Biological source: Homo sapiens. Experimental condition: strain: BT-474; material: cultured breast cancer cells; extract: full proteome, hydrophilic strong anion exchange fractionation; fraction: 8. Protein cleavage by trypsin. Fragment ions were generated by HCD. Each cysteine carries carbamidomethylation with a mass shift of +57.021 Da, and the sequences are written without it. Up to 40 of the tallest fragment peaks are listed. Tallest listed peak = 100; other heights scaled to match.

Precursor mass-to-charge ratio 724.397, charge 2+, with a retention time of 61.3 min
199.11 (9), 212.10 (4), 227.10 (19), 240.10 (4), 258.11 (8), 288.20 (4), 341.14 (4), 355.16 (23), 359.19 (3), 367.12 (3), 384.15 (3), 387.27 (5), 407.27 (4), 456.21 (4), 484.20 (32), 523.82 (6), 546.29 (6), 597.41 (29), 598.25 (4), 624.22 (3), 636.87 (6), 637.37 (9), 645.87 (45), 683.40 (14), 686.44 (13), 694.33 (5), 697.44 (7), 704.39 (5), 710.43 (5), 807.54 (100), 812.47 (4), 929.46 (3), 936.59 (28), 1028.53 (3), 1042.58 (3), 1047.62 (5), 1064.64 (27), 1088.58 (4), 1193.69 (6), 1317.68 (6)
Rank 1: [Carbamyl]-NPEQEPIPIVLR
Confidence: near certain, 99%
Not ruled out: none close
Intensity explained: 79%; Backbone bonds with an ion: 8 of 11; Neutral mass: 1446.779 Da; Residues whose order the peaks leave open: P6-I7, P8-I9, L11-R12
Assignments: 199.11: int(PE-28); 227.10: int(PE); 240.10: int(EQ-18); 258.11: int(EQ); 288.20: y2; 355.16: int(PEQ); 367.12: b3-17; 384.15: b3; 387.27: y3; 484.20: int(PEQE); 523.82: y9-18^2; 597.41: y5; 624.22: b5-17; 636.87: y11-18^2; 637.37: y11-17^2; 645.87: y11^2; 807.54: y7; 936.59: y8; 1047.62: y9-17; 1064.64: y9; 1193.69: y10